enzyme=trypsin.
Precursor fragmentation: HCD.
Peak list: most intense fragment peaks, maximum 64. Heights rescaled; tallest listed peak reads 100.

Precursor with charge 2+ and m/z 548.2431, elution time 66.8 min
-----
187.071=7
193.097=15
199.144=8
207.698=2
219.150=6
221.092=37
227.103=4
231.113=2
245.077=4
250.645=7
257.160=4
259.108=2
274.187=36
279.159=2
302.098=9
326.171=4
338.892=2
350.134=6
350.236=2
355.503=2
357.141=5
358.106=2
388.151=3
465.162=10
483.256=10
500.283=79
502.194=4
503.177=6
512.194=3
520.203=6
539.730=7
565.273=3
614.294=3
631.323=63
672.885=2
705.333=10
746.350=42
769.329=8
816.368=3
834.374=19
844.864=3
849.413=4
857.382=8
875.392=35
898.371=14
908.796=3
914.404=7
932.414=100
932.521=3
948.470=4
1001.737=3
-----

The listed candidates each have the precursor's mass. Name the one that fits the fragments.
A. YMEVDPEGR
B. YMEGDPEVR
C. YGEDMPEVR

Answer: C
Matches among the b and y ions: 1 for A, 4 for B and 10 for C.

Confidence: 99%
Identified fragments:
  932.414 y_8
  500.283 y_4
  631.323 y_5
  746.350 y_6
  221.092 b_2
  274.187 y_2
  875.392 y_7
  193.097 a_2
  483.256 y_4-NH3
  465.162 b_4
  302.098 internal-GED
  857.382 y_7-H2O
  250.645 y_4++
  539.730 prec-NH3++
  914.404 y_8-H2O
  187.071 internal-GE
  350.134 b_3
  245.077 internal-ED
  257.160 y_2-NH3
  326.171 internal-PEV
  227.103 internal-PE
  614.294 y_5-NH3